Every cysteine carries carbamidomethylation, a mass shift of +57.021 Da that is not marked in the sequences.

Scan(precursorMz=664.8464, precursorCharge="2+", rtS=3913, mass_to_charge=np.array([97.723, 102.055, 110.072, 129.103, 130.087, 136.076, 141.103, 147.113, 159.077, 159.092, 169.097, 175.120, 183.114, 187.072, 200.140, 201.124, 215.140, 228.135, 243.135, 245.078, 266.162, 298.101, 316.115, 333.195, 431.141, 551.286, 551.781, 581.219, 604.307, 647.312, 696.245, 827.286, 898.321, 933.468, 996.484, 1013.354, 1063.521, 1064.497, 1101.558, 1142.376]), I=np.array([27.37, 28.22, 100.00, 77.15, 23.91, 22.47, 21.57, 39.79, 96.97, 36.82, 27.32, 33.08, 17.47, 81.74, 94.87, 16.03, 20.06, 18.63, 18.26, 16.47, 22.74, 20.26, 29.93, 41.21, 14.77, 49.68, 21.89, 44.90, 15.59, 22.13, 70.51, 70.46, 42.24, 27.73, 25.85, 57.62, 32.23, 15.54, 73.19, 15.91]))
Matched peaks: 102.055 [imm(E)]; 110.072 [imm(H)]; 129.103 [y1-H2O]; 130.087 [y1-NH3]; 147.113 [y1]; 159.092 [imm(W)]; 266.162 [b2]; 333.195 [y2]; 996.484 [b8]; 1063.521 [y8]
Call: HKDEMLLEWK
Confidence in the match: 90%
Not ruled out: none found
Chemical formula: C60H93N15O17S
Monoisotopic mass: 1327.6595 Da
Protein match: Spectrin beta chain (NEMVEDRAFT_v1g165235, A7S1C0)
Protein positions: 1978-1987
Protein's organism: Nematostella vectensis
Residues the ladder does not order: H1-K2, D3-E8
Further peaks fit a co-eluting peptide: DAEDAMDCMDR (2+), giving 175.120 [y1]; 187.072 [b2]; 316.115 [b3]; 431.141 [b4]; 581.219 [y4]; 696.245 [y5]; 827.286 [y6]; 898.321 [y7]; 1013.354 [y8]

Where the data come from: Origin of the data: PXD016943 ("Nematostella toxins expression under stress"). The sample under study is from Nematostella vectensis. Conditions of this sample: material: whole polyps (3 females pooled); strain: North Carolina population; treatment: control (20 °C, normal conditions). Cleaved with trypsin. Fragmentation was carried out by HCD, with Q Exactive as the instrument.